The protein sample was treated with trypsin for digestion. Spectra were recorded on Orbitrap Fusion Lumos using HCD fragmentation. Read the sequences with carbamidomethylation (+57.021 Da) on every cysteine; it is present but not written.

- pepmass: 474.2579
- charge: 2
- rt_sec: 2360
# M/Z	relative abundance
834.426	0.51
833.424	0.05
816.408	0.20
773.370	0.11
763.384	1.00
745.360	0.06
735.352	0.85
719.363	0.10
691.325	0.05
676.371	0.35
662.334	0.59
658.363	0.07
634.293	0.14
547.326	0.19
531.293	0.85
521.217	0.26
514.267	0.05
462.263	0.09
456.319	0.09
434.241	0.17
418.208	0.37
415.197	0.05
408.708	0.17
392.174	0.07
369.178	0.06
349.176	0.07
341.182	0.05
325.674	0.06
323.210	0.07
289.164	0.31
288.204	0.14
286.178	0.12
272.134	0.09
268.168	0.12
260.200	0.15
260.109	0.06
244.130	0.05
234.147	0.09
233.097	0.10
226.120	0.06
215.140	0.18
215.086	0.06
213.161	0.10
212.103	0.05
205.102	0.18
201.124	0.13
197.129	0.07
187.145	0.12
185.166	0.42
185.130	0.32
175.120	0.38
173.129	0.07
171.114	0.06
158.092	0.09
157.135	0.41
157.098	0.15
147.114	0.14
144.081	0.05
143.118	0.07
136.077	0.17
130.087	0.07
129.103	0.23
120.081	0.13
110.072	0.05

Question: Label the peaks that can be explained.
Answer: 157.135: a2, 158.092: y1-NH3, 175.120: y1, 185.130: b2, 205.102: int(TM-CO), 215.086: int(TM-H2O), 233.097: int(TM), 268.168: b3-H2O, 272.134: y2-NH3, 286.178: b3, 289.164: y2, 408.708: y7-H2O 2+, 418.208: y3, 514.267: y4-NH3, 531.293: y4, 662.334: y5, 763.384: y6, 816.408: y7-H2O, 834.426: y7

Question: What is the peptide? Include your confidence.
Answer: {"LATMIENR": "99%"}

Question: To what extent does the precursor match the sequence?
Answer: The deviation from the calculated m/z of 474.2526 is +11.2 ppm.

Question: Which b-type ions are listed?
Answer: b2 and b3.

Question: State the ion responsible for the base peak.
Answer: m/z: 763.384 | Ion: y6 | Description: the last 6 residues (TMIENR), charge 1+